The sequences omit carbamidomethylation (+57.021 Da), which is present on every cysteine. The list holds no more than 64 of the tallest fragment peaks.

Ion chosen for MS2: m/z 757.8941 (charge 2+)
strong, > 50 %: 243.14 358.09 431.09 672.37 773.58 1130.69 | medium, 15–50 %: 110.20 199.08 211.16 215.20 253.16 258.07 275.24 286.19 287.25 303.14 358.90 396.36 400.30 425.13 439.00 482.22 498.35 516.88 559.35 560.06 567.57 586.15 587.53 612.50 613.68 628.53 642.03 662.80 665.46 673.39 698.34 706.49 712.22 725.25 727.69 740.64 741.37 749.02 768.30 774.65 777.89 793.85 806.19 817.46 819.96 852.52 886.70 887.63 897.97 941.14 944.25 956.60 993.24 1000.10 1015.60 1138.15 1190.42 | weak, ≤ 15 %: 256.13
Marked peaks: b3 = 256.13, y2 = 303.14, y3 = 431.09, b5-H2O = 482.22, y4 = 559.35, y5 = 672.37, y5 isotope = 673.39, prec-H2O++ = 749.02, y6 = 773.58, y6 isotope = 774.65, y7 = 886.70, y7 isotope = 887.63, b9 = 956.60, y8 = 1015.60, y9 = 1130.69
Possible sequences:
1) AALEDELTLQQQR (0.99)
Chemical formula: C63H107N19O24 | Intensity explained: 32% | Backbone bonds with an ion: 9 of 12 | From protein: Uncharacterized protein (BK022_06325, A0A1S1P7X4) | Position in protein: 32-44 | Precursor neutral mass: 1513.774 Da | Order not fixed by the main ion series: A1-L3, Q12-R13

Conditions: Species of origin: Methylorubrum extorquens PA1. Protease: trypsin. Acquisition details: instrument Orbitrap Fusion, fragmentation HCD. The fragment scans are low resolution (about ±0.5 m/z).